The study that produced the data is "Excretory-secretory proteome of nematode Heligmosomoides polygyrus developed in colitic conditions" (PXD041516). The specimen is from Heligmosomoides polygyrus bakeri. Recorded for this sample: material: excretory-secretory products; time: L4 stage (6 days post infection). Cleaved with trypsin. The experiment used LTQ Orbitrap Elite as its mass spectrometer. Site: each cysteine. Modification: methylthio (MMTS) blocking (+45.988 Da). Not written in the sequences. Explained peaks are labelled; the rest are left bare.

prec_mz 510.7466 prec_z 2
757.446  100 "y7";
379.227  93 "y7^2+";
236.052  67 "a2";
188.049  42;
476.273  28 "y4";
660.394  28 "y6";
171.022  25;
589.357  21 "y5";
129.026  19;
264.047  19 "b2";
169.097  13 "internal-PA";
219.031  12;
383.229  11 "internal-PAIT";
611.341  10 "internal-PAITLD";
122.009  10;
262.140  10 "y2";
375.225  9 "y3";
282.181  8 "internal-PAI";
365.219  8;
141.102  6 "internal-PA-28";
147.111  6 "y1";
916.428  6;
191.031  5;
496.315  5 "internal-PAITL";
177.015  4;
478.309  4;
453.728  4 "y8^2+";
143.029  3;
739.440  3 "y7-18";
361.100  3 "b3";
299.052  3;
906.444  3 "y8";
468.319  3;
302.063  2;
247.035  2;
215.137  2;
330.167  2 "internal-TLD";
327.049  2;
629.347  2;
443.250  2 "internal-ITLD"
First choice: NCPAITLDK
Estimated confidence: almost certain
Theoretical neutral mass: 1019.4780 Da | Explained intensity: 75% | Bond coverage: 8 of 8 | Neutral mass: 1019.479 Da | Termini: one end was not made by the enzyme